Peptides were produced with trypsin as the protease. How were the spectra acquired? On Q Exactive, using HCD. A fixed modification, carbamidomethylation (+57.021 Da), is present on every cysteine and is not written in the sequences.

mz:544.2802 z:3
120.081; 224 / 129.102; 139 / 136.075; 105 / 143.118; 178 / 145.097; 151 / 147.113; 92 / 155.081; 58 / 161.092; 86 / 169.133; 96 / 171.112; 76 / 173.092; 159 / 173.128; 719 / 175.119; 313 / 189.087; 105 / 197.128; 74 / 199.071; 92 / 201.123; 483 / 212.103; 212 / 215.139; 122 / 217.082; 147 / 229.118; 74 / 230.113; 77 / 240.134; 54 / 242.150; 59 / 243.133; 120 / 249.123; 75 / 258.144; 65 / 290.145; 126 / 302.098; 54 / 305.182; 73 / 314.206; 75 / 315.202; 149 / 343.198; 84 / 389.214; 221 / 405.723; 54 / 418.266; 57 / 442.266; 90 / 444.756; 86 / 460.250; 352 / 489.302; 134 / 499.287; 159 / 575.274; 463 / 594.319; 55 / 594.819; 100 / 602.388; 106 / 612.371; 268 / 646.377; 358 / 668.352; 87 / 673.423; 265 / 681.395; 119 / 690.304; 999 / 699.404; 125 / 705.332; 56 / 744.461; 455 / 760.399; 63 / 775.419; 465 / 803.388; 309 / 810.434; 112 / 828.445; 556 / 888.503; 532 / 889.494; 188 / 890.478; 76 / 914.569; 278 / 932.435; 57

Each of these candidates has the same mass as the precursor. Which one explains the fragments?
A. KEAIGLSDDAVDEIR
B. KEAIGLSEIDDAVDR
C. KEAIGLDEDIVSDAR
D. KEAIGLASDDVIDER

The answer is B, KEAIGLSEIDDAVDR. The b and y ion matches total 7 for A, 14 for B, 5 for C and 5 for D.

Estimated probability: 99%
What each peak is: 175.119 y1; 290.145 y2; 389.214 y3; 460.250 y4; 575.274 y5; 690.304 y6; 803.388 y7; 932.435 y8; 258.144 b2; 442.266 b4; 499.287 b5; 612.371 b6; 699.404 b7; 828.445 b8; 240.134 b2-H2O; 681.395 b7-H2O; 810.434 b8-H2O; 405.723 b8-H2O^2; 242.150 int(AIG); 302.098 int(DDA)